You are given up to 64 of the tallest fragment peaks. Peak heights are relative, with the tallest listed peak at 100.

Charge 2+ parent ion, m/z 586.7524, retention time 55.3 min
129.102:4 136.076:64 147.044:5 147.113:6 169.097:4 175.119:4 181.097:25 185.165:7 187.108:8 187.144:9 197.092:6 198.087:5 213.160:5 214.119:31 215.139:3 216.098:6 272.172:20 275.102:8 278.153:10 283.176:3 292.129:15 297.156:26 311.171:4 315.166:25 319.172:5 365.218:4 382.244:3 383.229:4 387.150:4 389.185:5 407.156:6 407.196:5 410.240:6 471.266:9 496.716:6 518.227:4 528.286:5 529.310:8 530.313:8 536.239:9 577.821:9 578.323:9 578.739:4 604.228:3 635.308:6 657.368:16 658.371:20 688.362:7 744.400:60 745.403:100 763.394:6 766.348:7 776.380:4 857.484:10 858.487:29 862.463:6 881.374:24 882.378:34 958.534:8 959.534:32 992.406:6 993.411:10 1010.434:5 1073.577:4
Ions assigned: 147.113 y1 +K, 278.153 y2 +M, 407.196 y3 +E, 536.239 y4 +E, 635.308 y5 +V, 766.348 y6 +M, 881.374 y7 +D, 292.129 b2 +YQ, 407.156 b3 +D, 129.102 y1-H2O, 389.185 y3-H2O, 518.227 y4-H2O, 992.406 y8-NH3, 275.102 b2-NH3, 136.076 imm. Y
Rank 1: YQDMVEEMK, probability 0.99
Modifications: none
Calculated monoisotopic mass: 1171.4889 Da
Matched intensity: 22%
Bond coverage: 7 of 8
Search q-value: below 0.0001
Protein match: 14-3-3-like protein (erb14, Q7X7A7)
Likely also present: VNTISAGPLGSR (2+, m/z 586.33): 175.119 y1, 214.119 b2, 315.166 b3, 319.172 y3, 529.310 y5, 657.368 y7, 744.400 y8, 857.484 y9, 958.534 y10

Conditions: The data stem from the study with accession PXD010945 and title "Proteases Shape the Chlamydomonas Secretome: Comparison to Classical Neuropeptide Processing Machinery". The sample derives from Chlamydomonas reinhardtii. Sample conditions: material: soluble secretome of mating gametes; extract: SDS-PAGE gel slice, tryptic digest. The protease used was trypsin. The mass spectrometer used for acquisition was Orbitrap Fusion.